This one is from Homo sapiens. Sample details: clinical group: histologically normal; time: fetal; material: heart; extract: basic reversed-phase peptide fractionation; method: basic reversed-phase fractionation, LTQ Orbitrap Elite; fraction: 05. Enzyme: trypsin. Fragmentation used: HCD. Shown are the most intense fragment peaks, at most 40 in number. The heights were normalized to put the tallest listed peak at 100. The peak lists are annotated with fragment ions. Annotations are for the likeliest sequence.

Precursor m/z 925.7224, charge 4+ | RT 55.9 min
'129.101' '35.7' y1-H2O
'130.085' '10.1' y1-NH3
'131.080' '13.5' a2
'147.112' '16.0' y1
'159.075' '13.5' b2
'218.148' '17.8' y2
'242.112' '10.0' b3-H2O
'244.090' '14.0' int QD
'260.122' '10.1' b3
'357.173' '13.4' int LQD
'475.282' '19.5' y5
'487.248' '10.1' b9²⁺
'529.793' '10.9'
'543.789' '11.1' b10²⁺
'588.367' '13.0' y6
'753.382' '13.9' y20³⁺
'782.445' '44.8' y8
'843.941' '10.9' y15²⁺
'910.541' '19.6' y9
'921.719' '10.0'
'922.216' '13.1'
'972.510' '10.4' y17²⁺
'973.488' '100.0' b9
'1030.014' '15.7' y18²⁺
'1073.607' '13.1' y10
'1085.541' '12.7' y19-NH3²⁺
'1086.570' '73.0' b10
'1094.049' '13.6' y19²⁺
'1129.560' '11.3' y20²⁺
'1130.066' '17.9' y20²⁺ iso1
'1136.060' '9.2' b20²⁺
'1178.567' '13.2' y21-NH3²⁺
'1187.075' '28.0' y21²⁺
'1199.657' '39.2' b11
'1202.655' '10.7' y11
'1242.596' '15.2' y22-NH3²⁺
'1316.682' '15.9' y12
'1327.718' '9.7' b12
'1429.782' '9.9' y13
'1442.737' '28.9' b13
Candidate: SATVTRLEDLLQDAQDEKEQLNEYKGHLSGLAK
ID confidence: 0.99
Calculated monoisotopic mass: 3698.8751 Da
Share of listed intensity explained: 96%
Backbone bonds with an ion: 21 of 32
Organism: Homo sapiens
Measured neutral mass: 3698.860 Da